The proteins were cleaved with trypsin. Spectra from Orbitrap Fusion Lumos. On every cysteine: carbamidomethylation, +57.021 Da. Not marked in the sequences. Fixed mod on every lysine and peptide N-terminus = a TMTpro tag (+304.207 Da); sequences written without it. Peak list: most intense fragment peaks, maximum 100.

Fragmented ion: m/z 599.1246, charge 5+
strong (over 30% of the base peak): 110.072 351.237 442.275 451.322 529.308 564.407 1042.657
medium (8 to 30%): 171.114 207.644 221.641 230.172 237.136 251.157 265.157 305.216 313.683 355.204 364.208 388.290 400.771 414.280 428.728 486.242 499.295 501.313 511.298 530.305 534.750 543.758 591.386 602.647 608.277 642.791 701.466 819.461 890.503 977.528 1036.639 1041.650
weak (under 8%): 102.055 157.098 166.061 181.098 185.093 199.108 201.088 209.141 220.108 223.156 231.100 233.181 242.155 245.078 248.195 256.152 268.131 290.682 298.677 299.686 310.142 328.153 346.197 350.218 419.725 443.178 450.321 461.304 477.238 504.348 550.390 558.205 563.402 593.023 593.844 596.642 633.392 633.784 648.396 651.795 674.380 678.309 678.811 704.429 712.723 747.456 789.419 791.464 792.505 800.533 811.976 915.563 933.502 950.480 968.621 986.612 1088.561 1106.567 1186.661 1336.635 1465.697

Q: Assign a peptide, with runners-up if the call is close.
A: {"HSPTEDDESAKAEADVHLK": 0.99}

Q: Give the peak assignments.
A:
m/z 110.072: imm(H)
m/z 564.407: y2
m/z 451.322: y1
m/z 529.308: b2
m/z 442.275: b1
m/z 351.237: y3^2
m/z 305.216: cleaved tag
m/z 221.641: b1^2
m/z 701.466: y3
m/z 414.280: a1
m/z 543.758: b7^2
m/z 237.136: internal-VH
m/z 265.157: b2^2
m/z 355.204: b4-H2O^2
m/z 171.114: internal-PT-CO
m/z 501.313: a2
m/z 511.298: b2-H2O
m/z 642.791: b9-H2O^2
m/z 534.750: b7-H2O^2
m/z 400.771: y4^2
m/z 608.277: b8^2
m/z 364.208: b4^2
m/z 428.728: b5^2
m/z 486.242: b6^2
m/z 591.386: internal-SAK
m/z 313.683: b3^2
m/z 602.647: b11^3
m/z 181.098: internal-PT-H2O
m/z 504.348: internal-AK
m/z 199.108: internal-PT
m/z 477.238: b6-H2O^2
m/z 419.725: b5-H2O^2
m/z 102.055: imm(E)
m/z 800.533: y4
m/z 558.205: internal-PTEDD
m/z 256.152: b2-H2O^2
m/z 157.098: internal-SP-CO
m/z 651.795: b9^2
m/z 593.023: y11^3
m/z 350.218: internal-VHL
m/z 443.178: internal-PTED
m/z 185.093: internal-SP
m/z 201.088: internal-AE
m/z 310.142: internal-PTE-H2O
m/z 245.078: internal-ED
m/z 915.563: y5
m/z 209.141: internal-VH-CO
m/z 704.429: internal-AKAE
m/z 231.100: internal-TE
m/z 712.723: y14^3
m/z 678.811: b10-H2O^2 isotope
m/z 678.309: b10-H2O^2
m/z 789.419: y16^3
m/z 328.153: internal-PTE
m/z 633.392: internal-KAE
m/z 674.380: y13^3
m/z 593.844: y8^2

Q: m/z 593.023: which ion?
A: The peak at m/z 593.023 belongs to y11^3, i.e. the last 11 residues (SAKAEADVHLK), charge 3+.

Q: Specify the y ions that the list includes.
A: y1, y2, y3, y4, y5, y8, y11, y13, y14 and y16.

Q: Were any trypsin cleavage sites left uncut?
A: No cut occurred after K11, so the count is 1.

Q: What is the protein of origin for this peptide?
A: Microtubule-associated protein 1B (Map1b, P14873), residues 966 to 984.